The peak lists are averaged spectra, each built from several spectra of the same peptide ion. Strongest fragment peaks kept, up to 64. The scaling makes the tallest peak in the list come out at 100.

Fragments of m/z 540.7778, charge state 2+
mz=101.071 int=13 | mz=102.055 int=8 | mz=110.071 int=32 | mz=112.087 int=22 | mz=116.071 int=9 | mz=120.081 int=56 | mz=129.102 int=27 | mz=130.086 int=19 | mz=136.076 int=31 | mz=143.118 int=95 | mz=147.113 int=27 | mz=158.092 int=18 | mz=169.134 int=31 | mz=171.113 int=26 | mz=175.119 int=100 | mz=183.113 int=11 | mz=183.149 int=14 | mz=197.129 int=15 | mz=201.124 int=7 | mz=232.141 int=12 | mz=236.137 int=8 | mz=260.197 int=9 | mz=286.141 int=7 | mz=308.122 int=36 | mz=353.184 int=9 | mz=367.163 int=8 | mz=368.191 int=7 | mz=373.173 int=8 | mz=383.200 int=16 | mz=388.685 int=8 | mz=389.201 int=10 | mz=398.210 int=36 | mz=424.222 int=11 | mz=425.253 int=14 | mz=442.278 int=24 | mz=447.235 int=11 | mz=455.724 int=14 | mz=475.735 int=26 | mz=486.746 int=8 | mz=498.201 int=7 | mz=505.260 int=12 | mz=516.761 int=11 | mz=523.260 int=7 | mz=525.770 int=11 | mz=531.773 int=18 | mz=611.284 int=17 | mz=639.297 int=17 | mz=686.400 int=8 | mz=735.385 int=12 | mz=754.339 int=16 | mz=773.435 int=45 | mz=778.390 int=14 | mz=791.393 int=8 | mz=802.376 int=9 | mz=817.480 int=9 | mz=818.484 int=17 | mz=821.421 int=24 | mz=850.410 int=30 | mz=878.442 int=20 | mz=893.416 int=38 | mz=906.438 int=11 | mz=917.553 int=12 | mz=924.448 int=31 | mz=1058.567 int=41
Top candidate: AVDSMIPIGR plus a sodium ion in place of a proton (+21.982 Da), site not determined (very high, 99%)
Peak annotations:
  112.087 imm R-NH3
  143.118 a2
  158.092 y1-NH3
  171.113 b2
  175.119 y1
  232.141 y2
  308.122 b3
  425.253 y4-NH3
  442.278 y4
  455.724 y8^2
  505.260 y9^2
  531.773 precursor-H2O^2
  686.400 y6
  773.435 y7
  878.442 a9
  893.416 y8-NH3
  906.438 b9

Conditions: The material is from Escherichia coli. Fragmented by HCD.